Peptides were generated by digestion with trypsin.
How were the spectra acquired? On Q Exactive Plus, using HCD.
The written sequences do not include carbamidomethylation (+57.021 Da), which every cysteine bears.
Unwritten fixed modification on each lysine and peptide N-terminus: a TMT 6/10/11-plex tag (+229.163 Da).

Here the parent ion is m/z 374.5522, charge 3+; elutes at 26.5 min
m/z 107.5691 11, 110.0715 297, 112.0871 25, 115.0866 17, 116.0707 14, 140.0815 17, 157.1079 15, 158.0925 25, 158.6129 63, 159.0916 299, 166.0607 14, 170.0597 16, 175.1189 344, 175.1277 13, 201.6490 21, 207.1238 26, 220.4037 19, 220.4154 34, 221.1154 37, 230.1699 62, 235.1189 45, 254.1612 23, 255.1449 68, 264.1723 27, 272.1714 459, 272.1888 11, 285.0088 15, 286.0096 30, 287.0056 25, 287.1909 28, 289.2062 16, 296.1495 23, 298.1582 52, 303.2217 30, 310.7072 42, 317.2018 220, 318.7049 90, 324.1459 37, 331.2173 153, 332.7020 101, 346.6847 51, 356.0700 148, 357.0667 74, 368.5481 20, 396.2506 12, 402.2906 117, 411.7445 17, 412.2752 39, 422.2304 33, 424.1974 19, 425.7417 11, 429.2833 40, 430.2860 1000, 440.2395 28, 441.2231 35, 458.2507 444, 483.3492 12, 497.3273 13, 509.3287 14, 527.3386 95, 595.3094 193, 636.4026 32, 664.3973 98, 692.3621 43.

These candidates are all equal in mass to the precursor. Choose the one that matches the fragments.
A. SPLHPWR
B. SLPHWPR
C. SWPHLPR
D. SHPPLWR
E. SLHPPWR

It's B: SLPHWPR.

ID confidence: 99%
Ions assigned:
mz,ion
110.0715,imm. H
112.0871,imm. R-NH3
157.1079,y1-H2O
158.0925,y1-NH3
159.0916,imm. W
175.1189,y1
207.1238,PH-CO internal
221.1154,y3-NH3^2
230.1699,intact tag
235.1189,PH internal
254.1612,y2-H2O
255.1449,y2-NH3
272.1714,y2
289.2062,a1
296.1495,HW-CO internal
298.1582,y4^2
317.2018,b1
324.1459,HW internal
332.7020,b4^2
346.6847,y5^2
368.5481,p-H2O^3
402.2906,a2
412.2752,b2-H2O
425.7417,b5^2
430.2860,b2
440.2395,y3-H2O
441.2231,y3-NH3
458.2507,y3
509.3287,b3-H2O
527.3386,b3
595.3094,y4
636.4026,a4
664.3973,b4
692.3621,y5